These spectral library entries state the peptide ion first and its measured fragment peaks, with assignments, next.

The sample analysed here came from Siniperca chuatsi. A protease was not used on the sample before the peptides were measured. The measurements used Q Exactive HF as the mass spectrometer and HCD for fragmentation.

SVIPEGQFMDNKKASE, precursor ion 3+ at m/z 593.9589
187.108(999) b2
159.113(995) a2
129.102(642)
740.840(551) y13^2+
227.102(296) int. PE
199.108(290) int. PE-CO
494.229(272) y13^3+
136.076(250)
120.081(185) imm F
207.113(162)
627.793(140) y11^2+
412.182(133) int. PEGQ
434.224(122) y4
623.798(121)
219.149(110)
201.123(104)
692.311(104) y12^2+
284.124(103) int. PEG
300.191(101) b3
148.060(96) y1
226.118(91)
102.055(89) imm E
443.261(89)
104.053(83) imm M
1069.496(82) y9
676.364(82) y6
588.279(76) parent-NH3^3+
922.420(75)
791.390(75) y7
240.134(74)
732.328(74) y13-NH3^2+
186.088(71) int. GQ
1254.579(68) y11
226.154(68)
667.312(68)
116.071(66)
559.250(65) int. PEGQF
797.385(65) y14^2+
169.097(65) b2-H2O
235.089(64)
301.150(61)
155.081(56)
731.844(56)
217.081(55) y2-H2O
183.149(54)
110.072(53)
255.170(53)
805.310(51)
356.071(51)
127.087(50)
141.102(48)
101.071(47) imm Q
297.156(47)
615.287(45)
159.076(44) int. AS
229.118(42)
384.187(41)
994.064(40)
215.139(40)
247.145(39)
355.069(39)
197.128(38)
173.128(38)
243.146(37) int. NK
How sure: 99%

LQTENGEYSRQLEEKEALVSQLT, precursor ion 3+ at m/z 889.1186
242.150(999) b2
131.118(603)
216.098(407) int. SQ
225.123(387) b2-NH3
233.150(343) y2
129.102(328)
101.071(227) imm Q
343.198(212) b3
215.139(191) y2-H2O
120.066(180) y1
208.097(141)
329.181(137) int. KEA
1212.603(133) y21^2+
214.155(129) a2
136.076(123) imm Y
541.335(118)
227.102(115)
104.053(115)
326.171(108) b3-NH3
1096.532(108)
981.896(105)
197.129(104)
1217.103(102) b21^2+
1109.575(98) b19^2+
120.081(97)
102.055(96) y1-H2O
260.107(95)
989.484(93)
1000.877(90)
1003.477(90) b17^2+
1153.070(82) b20^2+
240.134(80)
1178.558(80) b10
231.097(78) int. TE
1041.030(75)
1041.512(74)
110.072(74)
1060.024(74) b18^2+
185.128(73) int. AL
1208.588(72) b21-NH3^2+
213.088(71) int. TE-H2O
1088.031(69)
1307.593(69)
1204.101(68) y21-NH3^2+
442.267(68) int. KEAL
325.188(67) b3-H2O
315.168(67) int. VSQ
939.444(67)
555.310(67)
1144.576(67) b20-NH3^2+
1319.765(66)
1110.060(64)
1548.741(64) b13
199.108(63)
988.989(62)
967.967(61) b16^2+
201.088(61) int. EA
1436.613(61)
105.066(60)
185.165(60)
981.492(60)
1057.568(57)
1204.585(57)
187.108(57) int. VS
How sure: 98%